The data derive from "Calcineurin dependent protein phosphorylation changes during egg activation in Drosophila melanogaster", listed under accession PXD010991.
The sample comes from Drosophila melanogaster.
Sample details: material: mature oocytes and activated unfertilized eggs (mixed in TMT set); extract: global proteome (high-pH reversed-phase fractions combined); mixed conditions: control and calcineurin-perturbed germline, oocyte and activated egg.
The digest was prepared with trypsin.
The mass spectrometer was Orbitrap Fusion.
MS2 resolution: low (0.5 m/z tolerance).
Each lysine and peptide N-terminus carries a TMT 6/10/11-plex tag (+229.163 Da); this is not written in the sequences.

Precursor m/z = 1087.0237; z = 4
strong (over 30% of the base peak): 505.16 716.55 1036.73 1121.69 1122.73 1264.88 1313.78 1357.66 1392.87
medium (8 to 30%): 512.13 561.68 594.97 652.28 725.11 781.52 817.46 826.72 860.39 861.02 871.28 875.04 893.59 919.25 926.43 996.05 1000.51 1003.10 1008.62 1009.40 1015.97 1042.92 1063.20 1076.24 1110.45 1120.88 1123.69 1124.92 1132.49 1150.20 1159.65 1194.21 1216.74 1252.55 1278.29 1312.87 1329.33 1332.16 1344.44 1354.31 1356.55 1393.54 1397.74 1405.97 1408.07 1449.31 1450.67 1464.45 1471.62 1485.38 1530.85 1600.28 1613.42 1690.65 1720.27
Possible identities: {"GHIDLQDLPTEIASPLVDTSGS(ph)PSKAS(ph)DAEELT(ph)PR": "15%", "GHIDLQDLPTEIASPLVDTS(ph)GS(ph)PSKASDAEELT(ph)PR": "10%", "GHIDLQDLPTEIASPLVDTSGS(ph)PS(ph)KASDAEELT(ph)PR": "10%", "GHIDLQDLPTEIASPLVDT(ph)SGS(ph)PSKASDAEELT(ph)PR": "5%", "anything else": "60%"}
Explained peaks, taking the likeliest candidate: {"b7²⁺": 505.16, "b4": 652.28, "b11²⁺": 725.11, "b12²⁺": 781.52, "b14²⁺": 860.39, "b6": 893.59, "b7": 1008.62, "b8": 1121.69, "b8 13C": 1122.73, "y20²⁺ or y21-H3PO4²⁺": 1264.88, "b23-H3PO4²⁺": 1278.29, "y21²⁺": 1313.78, "y23²⁺": 1392.87, "y24²⁺": 1449.31}